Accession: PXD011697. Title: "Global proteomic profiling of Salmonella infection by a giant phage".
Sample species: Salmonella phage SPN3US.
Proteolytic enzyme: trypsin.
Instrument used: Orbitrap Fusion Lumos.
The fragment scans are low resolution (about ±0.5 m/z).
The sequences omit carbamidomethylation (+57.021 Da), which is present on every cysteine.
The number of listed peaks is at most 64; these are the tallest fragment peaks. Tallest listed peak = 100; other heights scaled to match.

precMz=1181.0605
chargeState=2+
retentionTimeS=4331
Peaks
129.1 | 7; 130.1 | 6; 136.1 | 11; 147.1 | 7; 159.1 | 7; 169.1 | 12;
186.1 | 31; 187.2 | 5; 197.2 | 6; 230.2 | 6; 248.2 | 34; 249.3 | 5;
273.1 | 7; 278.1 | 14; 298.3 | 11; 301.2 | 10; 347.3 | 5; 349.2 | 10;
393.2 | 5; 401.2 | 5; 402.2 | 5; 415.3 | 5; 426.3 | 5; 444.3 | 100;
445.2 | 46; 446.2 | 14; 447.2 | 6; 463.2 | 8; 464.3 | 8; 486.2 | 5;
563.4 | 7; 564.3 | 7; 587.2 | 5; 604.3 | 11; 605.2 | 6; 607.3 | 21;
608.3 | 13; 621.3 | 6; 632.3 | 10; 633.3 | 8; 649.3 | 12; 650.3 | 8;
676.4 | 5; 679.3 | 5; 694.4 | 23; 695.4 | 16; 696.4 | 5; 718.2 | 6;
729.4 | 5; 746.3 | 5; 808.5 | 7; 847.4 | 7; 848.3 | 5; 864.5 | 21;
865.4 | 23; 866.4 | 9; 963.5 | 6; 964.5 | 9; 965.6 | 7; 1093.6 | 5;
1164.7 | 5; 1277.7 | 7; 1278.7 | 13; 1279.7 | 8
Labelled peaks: 444.3 = y4 | 248.2 = y2 | 186.1 = b2 | 694.4 = y6 | 864.5 = y8 | 607.3 = y5 | 169.1 = b2-NH3 | 649.3 = b5 | 136.1 = imm Y | 632.3 = b5-NH3 | 349.2 = b3 | 463.2 = b4 | 147.1 = y1 | 159.1 = imm W | 1277.7 = y13 | 129.1 = y1-H2O | 847.4 = b7-NH3 | 621.3 = a5 | 963.5 = y9 | 230.2 = y2-H2O | 746.3 = b6-NH3 | 426.3 = y4-H2O | 676.4 = y6-H2O | 347.3 = y3
Peptide: GQYNWNTGYGGAEVGLSYPVTK
Confidence: 99%
Other candidates: none found
Modified residues: none
Formula: C107H153N27O34
Calculated mass: 2360.1073 Da
Matched intensity: 51%
Cleavages seen: 13 of 21
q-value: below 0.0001
Neutral mass: 2360.106 Da